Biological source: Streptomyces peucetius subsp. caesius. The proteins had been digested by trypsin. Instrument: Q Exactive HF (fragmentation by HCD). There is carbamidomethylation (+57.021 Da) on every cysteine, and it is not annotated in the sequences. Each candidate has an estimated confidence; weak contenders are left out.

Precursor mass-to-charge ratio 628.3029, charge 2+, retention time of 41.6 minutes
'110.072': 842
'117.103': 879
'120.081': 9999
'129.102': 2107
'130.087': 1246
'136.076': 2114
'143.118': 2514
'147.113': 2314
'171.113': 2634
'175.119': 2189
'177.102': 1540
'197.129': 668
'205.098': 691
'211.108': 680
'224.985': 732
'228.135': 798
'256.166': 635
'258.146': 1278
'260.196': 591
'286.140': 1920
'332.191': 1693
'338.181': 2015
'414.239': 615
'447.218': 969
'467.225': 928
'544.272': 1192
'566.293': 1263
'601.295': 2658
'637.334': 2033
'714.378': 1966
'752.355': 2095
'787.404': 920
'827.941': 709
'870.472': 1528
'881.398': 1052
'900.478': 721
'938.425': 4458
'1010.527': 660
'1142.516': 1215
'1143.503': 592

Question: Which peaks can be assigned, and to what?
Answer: 120.081 = Imm-F, 136.076 = Imm-Y, 143.118 = a2, 171.113 = b2, 175.119 = y1, 177.102 = int(GF-CO), 205.098 = int(GF), 286.140 = int(DAV), 338.181 = y2, 467.225 = y3, 566.293 = y4, 637.334 = y5, 752.355 = y6, 881.398 = y7, 938.425 = y8, 1142.516 = y10

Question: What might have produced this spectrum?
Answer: LGFGEDAVEYR
Probability: 0.99

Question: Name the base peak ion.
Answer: You are looking at Imm-F at m/z 120.081, which corresponds to the immonium ion of phenylalanine.

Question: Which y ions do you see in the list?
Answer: y1, y2, y3, y4, y5, y6, y7, y8 and y10.

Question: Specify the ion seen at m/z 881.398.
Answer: m/z 881.398 is labelled y7, which refers to the last 7 residues (EDAVEYR), charge 1+.

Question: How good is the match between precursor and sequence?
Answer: Theory gives m/z 628.3013; the error is then +2.5 ppm.